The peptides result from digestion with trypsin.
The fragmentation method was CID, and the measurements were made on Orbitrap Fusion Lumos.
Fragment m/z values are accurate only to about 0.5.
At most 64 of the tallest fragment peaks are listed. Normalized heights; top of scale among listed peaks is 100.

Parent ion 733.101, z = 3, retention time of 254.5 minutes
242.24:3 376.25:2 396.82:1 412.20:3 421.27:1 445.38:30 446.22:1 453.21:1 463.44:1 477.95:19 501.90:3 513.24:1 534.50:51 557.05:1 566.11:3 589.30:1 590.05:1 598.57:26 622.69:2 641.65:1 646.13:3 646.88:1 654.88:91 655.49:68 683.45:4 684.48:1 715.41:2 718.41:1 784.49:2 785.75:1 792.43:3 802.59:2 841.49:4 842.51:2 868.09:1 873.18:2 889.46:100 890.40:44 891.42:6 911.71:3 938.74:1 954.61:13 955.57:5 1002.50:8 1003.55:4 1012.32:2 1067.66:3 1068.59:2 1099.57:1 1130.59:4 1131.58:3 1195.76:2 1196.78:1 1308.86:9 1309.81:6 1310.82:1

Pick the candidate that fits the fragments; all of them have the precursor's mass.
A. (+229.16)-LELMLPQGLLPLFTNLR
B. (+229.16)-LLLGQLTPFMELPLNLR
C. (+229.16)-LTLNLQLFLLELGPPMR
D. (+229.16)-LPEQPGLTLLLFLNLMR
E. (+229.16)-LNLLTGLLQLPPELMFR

It's E: (+229.16)-LNLLTGLLQLPPELMFR.

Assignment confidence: 99%
Peaks accounted for: y6 792.43, y7 889.46, y7 2+ 445.38, y8 1002.50, y8 2+ 501.90, y9 1130.59, b4 683.45, b6 841.49, b7 954.61, b7 2+ 477.95, b8 1067.66, b8 2+ 534.50, b9 1195.76, b9 2+ 598.57, b10 1308.86, b10 2+ 654.88, b14 2+ 873.18, b10-H2O 2+ 646.13, b4 isotope 684.48, b6 isotope 842.51, y7 isotope 890.40, b7 isotope 955.57, y8 isotope 1003.55, b8 isotope 1068.59, y9 isotope 1131.58, b9 isotope 1196.78, b10 isotope 1309.81